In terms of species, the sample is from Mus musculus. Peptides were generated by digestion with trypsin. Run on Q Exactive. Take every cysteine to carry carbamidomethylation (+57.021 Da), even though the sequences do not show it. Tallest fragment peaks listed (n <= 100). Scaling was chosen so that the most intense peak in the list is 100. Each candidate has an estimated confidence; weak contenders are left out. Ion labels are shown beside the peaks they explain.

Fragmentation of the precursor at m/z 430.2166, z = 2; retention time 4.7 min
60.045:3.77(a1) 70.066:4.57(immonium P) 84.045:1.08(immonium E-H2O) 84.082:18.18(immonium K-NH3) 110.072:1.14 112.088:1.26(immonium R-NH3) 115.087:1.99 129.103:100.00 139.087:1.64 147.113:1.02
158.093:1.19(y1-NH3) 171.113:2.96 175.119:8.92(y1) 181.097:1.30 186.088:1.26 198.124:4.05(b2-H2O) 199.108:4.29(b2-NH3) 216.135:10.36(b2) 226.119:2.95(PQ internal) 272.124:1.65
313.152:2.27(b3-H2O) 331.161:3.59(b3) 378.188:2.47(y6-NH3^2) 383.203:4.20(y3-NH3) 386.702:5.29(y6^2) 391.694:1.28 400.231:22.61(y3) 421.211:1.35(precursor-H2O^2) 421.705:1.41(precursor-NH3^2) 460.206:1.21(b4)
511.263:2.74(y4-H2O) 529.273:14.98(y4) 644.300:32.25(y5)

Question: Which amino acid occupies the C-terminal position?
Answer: R = arginine.

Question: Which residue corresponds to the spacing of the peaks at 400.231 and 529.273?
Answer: The spacing comes out at 129.042. That corresponds to glutamate (E), residue mass 129.043.

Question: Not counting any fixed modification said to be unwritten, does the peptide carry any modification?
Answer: Nope.

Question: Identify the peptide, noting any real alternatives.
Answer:
- SKDEPQR - confident